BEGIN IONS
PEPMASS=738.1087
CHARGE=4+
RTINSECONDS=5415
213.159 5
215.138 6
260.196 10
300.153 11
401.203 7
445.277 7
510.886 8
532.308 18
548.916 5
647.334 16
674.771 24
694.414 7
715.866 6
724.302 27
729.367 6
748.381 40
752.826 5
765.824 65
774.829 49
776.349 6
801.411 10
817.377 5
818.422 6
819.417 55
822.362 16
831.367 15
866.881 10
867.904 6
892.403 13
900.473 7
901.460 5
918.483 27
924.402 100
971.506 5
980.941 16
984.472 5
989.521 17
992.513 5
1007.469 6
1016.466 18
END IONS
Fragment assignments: 260.196 = y2, 445.277 = y4, 532.308 = y5, 647.334 = y6, 748.381 = y7, 819.417 = y8, 918.483 = y9, 989.521 = y10, 674.771 = b12++, 724.302 = b13++, 774.829 = b14++, 831.367 = b15++, 866.881 = b16++, 924.402 = b17++, 980.941 = b18++, 1016.466 = b19++, 801.411 = y8-H2O, 401.203 = y8-H2O++, 900.473 = y9-H2O, 901.460 = y9-NH3, 971.506 = y10-H2O, 765.824 = b14-H2O++, 822.362 = b15-H2O++, 1007.469 = b19-H2O++, 215.138 = int TI, 300.153 = int IAD
Rank 1: TM[+15.9949]TSHRSGETEDVTIADLAVATN[+0.9840]SGQIK
Probability: 0.95
Modified residues: oxidation on M2 and deamidation on N23 | Formula: C120H201N35O49S | Theoretical neutral mass: 2948.4033 Da | Error: +0.8 ppm | Share of listed intensity explained: 87% | Neutral mass: 2948.406 Da | Order taken from the database: T1-D12, G25-Q26, I27-K28

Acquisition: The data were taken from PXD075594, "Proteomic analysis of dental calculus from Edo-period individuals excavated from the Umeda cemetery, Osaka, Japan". Experimental condition: organism: Homo sapiens; material: dental calculus (archaeological). Digestion protease: trypsin. Fragmentation: HCD; instrument: Q Exactive Plus.